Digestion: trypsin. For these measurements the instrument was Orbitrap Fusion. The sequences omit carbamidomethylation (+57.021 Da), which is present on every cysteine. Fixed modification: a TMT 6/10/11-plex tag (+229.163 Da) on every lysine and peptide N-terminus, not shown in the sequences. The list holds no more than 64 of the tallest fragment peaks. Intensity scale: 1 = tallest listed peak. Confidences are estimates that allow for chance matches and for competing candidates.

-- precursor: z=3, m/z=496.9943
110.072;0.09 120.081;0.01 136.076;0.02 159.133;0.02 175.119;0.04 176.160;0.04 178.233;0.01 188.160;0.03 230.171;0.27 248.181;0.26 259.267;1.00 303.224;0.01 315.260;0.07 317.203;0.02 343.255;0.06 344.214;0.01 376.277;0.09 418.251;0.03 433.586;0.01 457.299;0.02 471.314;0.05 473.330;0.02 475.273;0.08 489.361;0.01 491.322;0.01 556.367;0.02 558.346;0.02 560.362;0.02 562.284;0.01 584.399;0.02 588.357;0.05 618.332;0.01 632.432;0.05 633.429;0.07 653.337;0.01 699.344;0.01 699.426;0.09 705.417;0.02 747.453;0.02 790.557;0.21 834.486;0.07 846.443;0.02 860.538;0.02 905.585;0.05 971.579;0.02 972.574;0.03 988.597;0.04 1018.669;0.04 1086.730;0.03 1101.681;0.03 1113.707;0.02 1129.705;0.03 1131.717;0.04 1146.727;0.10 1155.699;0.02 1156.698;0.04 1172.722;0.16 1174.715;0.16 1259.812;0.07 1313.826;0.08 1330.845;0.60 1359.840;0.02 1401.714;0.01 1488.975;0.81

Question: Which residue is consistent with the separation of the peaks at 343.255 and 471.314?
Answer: That is a gap of 128.059, so it matches glutamine (Q) (residue mass 128.059).

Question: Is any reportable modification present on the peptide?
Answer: Yes. Present: deamidation on N4.

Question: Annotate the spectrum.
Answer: 376.277 y1, 790.557 y3, 905.585 y4, 1018.669 y5, 1146.727 y6, 343.255 b1, 471.314 b2, 584.399 b3, 699.426 b4, 1113.707 b6, 1129.705 y6-NH3, 315.260 a1, 491.322 prec-NH3+++, 1488.975 prec, 230.171 whole tag

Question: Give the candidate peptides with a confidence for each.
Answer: IQIN[Deamidated]GKK
Posterior probability: 0.99

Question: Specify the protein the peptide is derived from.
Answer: Spore protein YkvP (ykvP, O31681), residues 295 to 301.

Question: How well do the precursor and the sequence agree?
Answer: Theory gives m/z 496.9954; the error is then -2.2 ppm.

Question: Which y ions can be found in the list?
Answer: y1, y3, y4, y5 and y6.

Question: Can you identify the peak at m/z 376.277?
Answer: m/z 376.277 is assigned as y1, that is, the last residue (K), charge 1+.